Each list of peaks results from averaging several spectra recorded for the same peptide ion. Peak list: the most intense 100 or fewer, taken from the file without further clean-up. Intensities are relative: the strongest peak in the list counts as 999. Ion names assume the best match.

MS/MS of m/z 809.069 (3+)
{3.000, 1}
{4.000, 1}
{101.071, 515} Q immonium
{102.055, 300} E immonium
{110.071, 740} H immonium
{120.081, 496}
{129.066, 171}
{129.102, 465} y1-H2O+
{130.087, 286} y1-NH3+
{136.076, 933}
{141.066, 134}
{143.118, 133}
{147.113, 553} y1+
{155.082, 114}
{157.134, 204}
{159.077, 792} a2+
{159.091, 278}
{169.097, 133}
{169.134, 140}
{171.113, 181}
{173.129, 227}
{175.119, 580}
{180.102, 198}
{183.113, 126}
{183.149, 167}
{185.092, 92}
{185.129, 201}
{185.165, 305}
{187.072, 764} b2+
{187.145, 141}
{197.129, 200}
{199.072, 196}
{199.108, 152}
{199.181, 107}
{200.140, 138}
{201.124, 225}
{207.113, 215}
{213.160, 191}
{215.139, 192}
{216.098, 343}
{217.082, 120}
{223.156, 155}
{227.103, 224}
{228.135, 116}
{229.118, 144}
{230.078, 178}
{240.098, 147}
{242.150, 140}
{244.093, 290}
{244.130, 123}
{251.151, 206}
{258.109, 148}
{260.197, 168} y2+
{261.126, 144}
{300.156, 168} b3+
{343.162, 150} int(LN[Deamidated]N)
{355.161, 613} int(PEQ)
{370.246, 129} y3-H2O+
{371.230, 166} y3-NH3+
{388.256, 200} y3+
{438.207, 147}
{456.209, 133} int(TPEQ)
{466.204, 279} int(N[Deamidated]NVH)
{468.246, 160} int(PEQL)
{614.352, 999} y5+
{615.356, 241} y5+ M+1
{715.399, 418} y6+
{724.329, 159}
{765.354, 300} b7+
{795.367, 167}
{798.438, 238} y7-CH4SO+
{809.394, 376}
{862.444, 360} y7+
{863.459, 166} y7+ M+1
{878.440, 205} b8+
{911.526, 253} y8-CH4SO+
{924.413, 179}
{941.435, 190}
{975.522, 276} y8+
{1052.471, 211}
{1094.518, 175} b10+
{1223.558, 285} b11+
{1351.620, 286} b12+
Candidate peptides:
* DALN[Deamidated]NVHITDEQVLM[Oxidation]TPEQLK: 50%
* DALNN[Deamidated]VHITDEQVLM[Oxidation]TPEQLK: 45%
Protein match: Phospho-2-dehydro-3-deoxyheptonate aldolase, Tyr-sensitive (aroF, P00888)
Taxon: Escherichia coli

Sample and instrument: The sample was sourced from Escherichia coli. Peptide fragmentation: HCD.